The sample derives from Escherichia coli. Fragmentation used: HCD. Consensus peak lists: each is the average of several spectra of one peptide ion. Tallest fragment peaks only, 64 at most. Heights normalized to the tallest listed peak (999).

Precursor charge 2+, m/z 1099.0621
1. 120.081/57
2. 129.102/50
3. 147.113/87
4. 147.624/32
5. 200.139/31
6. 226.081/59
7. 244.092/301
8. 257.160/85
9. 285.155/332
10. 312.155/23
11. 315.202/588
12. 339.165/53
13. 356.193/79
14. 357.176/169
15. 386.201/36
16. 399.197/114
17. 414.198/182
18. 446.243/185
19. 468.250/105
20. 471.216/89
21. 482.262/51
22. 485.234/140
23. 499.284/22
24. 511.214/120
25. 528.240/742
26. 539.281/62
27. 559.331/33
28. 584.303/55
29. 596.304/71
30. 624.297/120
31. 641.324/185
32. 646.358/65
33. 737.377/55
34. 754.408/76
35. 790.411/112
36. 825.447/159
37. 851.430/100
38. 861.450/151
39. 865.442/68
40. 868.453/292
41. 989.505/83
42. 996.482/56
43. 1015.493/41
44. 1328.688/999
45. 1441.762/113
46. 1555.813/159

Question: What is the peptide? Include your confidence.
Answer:
#1 AGLNE[+43.9898]INLPELQAGSSIMPAK (prob. 99%)

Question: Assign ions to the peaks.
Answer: 129.102: y(1)-H2O, 147.113: y(1), 200.139: y(2)-H2O, 285.155: internal GLN, 315.202: y(3), 339.165: b(4)-NH3, 356.193: b(4), 446.243: y(4), 468.250: internal PELQ, 511.214: b(5)-H2O, 539.281: internal PELQA, 559.331: y(5), 596.304: internal PELQAG, 624.297: b(6)-H2O, 646.358: y(6), 790.411: y(8), 851.430: b(8)-H2O, 861.450: y(9), 989.505: y(10), 1328.688: y(13), 1441.762: y(14), 1555.813: y(15)

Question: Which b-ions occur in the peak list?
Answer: b4.

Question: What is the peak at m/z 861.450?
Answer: Peak m/z 861.450 -> y(9): the last 9 residues (AGSSIMPAK), charge 1+.